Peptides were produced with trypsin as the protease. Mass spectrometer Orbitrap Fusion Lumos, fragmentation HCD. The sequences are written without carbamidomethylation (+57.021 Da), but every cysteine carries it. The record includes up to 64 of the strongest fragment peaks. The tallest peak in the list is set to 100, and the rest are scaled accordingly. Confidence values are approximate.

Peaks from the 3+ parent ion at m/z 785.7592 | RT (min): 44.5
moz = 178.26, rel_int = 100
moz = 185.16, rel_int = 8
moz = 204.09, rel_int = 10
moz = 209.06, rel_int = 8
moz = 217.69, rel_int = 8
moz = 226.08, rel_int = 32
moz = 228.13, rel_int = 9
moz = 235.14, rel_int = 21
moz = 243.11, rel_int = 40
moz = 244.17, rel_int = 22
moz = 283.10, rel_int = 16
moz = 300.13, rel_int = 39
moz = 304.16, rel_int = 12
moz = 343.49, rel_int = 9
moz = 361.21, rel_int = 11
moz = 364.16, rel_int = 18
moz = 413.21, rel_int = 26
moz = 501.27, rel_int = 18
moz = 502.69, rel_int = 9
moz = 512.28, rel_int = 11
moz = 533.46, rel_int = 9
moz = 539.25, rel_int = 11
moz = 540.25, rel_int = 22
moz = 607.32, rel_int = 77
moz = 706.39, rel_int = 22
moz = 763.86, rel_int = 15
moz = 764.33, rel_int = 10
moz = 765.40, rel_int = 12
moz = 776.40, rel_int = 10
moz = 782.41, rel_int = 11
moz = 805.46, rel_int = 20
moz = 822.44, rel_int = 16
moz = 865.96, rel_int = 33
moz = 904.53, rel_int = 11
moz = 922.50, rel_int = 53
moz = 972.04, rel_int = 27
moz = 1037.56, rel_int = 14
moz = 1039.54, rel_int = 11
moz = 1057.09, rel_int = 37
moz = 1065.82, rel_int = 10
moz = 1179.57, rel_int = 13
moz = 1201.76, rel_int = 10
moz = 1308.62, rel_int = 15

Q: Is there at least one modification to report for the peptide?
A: No reportable modification.

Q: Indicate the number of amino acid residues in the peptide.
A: Number of residues: 22.

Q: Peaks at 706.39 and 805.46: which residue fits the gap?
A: The distance between the peaks is 99.07, which fits the residue mass of valine (V), 99.07.

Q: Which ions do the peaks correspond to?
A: 244.17 (y2); 607.32 (y5); 304.16 (y5(2+)); 706.39 (y6); 805.46 (y7); 904.53 (y8); 822.44 (y15(2+)); 865.96 (y16(2+)); 922.50 (y17(2+)); 972.04 (y18(2+)); 1057.09 (y20(2+)); 243.11 (b2); 300.13 (b3); 413.21 (b4); 512.28 (b5); 226.08 (b2-NH3); 283.10 (b3-NH3); 364.16 (internal PEH)

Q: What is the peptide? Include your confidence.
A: NQGLVISGPVKDQDVVVPEHPK - very high, 99%

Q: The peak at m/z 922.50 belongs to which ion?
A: The peak at m/z 922.50 belongs to y17(2+), i.e. the last 17 residues (ISGPVKDQDVVVPEHPK), charge 2+.

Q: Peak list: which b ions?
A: b2, b3, b4 and b5.

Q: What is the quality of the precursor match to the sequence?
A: The computed m/z is 785.7604; the error is therefore -1.5 ppm.

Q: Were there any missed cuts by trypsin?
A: The chain stayed uncut after K11, which makes 1.